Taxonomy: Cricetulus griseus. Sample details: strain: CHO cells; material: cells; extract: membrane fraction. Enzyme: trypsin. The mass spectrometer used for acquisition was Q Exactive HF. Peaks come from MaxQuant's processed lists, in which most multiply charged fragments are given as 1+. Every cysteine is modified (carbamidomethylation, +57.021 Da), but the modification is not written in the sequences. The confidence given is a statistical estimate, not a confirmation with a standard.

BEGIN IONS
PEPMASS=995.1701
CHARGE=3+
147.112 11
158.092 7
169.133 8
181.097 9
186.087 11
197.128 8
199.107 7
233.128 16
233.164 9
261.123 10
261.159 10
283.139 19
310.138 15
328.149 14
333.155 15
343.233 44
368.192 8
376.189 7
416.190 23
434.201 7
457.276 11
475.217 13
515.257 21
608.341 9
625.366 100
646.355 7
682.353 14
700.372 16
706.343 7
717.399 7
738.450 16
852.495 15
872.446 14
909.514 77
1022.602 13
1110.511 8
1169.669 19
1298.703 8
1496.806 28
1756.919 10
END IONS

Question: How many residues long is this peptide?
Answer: Number of residues: 27.

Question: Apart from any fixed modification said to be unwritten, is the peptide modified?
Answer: No modification to report.

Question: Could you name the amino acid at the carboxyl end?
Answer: It is lysine (K).

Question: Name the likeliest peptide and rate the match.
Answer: NAFTVLAMTDYPYPTEFLGNLPANPVK (firm)

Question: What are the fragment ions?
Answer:
- 147.112: y1 +K
- 343.233: y3 +PV
- 457.276: y4 +N
- 625.366: y6 +PA
- 738.450: y7 +L
- 852.495: y8 +N
- 909.514: y9 +G
- 1022.602: y10 +L
- 1169.669: y11 +F
- 1298.703: y12 +E
- 1496.806: y14 +PT
- 1756.919: y16 +PY
- 186.087: b2 +NA
- 333.155: b3 +F
- 434.201: b4 +T
- 646.355: b6 +VL
- 717.399: b7 +A
- 608.341: y6-NH3
- 416.190: b4-H2O
- 515.257: b5-H2O
- 158.092: a2
- 169.133: internal-PV-CO
- 181.097: internal-PT-H2O
- 197.128: internal-PV
- 199.107: internal-PT
- 233.128: internal-YP-CO
- 233.164: internal-FL-CO
- 261.123: internal-YP
- 261.159: internal-FL
- 283.139: internal-PAN
- 310.138: internal-PTE-H2O
- 328.149: internal-PTE
- 475.217: internal-PTEF

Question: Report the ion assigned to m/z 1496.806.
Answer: Peak at m/z 1496.806, assigned y14: the last 14 residues (PTEFLGNLPANPVK), charge 1+.

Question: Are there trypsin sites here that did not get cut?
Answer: None.

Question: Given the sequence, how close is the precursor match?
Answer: The computed m/z is 995.1685; the error is therefore +1.6 ppm.